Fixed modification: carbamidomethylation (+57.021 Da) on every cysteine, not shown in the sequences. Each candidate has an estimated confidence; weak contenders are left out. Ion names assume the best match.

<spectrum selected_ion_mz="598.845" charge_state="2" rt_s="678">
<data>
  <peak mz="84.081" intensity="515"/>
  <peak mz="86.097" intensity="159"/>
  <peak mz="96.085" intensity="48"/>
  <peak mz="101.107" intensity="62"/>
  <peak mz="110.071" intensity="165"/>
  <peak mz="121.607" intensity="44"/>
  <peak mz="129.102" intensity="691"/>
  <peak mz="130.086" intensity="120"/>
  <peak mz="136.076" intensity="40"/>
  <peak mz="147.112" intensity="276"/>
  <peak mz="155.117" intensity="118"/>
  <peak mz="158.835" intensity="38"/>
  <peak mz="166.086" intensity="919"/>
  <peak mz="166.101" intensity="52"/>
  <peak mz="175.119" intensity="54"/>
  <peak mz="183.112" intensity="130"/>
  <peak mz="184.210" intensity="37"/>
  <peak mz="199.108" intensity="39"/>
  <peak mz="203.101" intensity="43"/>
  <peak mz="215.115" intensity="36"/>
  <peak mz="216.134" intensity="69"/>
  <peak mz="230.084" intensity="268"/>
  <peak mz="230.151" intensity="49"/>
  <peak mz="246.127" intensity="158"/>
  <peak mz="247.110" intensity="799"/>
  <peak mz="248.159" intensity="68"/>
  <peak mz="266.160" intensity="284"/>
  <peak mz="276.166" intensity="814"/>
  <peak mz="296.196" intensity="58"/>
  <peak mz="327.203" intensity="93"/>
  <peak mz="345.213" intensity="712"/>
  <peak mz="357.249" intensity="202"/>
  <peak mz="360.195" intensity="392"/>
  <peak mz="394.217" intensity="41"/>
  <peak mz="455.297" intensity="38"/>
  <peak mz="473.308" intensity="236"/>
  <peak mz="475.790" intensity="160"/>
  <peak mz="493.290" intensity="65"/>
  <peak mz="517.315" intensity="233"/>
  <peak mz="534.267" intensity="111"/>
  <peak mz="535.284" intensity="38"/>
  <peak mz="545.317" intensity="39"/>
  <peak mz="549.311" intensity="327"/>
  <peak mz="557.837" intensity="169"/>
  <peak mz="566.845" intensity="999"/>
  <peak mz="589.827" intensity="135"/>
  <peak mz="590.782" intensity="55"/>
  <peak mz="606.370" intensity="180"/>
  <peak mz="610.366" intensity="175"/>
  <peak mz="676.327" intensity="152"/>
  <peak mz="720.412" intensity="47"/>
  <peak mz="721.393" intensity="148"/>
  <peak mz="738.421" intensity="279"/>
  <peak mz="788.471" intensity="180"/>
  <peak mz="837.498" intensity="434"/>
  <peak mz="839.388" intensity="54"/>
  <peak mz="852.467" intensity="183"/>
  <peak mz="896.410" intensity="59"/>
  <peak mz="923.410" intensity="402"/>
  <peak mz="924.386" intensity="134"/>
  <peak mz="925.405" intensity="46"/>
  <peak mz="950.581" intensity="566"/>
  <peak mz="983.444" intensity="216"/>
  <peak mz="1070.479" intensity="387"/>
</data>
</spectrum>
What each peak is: 147.112 (y1) | 248.159 (y2) | 345.213 (y3) | 473.308 (y4) | 610.366 (y5) | 738.421 (y6) | 837.498 (y7) | 950.581 (y8) | 475.790 (y8++) | 549.311 (y9++) | 247.110 (b2) | 360.195 (b3) | 852.467 (b7) | 129.102 (y1-H2O) | 130.086 (y1-NH3) | 230.151 (y2-H2O) | 327.203 (y3-H2O) | 455.297 (y4-H2O) | 720.412 (y6-H2O) | 721.393 (y6-NH3) | 183.112 (b2-CH4SO) | 296.196 (b3-CH4SO) | 788.471 (b7-CH4SO) | 566.845 (parent-CH4SO++) | 394.217 (int(QHK)) | 493.290 (int(VQHK)) | 84.081 (K-NH3 immonium) | 86.097 (L/I immonium) | 101.107 (K immonium) | 110.071 (H immonium)
Ranked matches:
#1 VM[Oxidation]IVQHKPTK | 0.99
Monoisotopic mass: 1195.6747 Da
Explained intensity: 59%
Taxon: Nasonia vitripennis
Residues whose order the peaks leave open: none
Probably co-isolated: KSSGYSTPDTR/2 at m/z 599.79, with 175.119 (y1) | 216.134 (b2) | 276.166 (y2) | 676.327 (y6) | 839.388 (y7) | 896.410 (y8) | 923.410 (b9) | 983.444 (y9) | 1070.479 (y10)

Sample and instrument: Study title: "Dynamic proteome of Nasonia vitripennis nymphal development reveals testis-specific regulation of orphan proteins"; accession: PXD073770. The sample was prepared from Nasonia vitripennis. The proteins were cleaved with trypsin. The instrument was Q Exactive HF.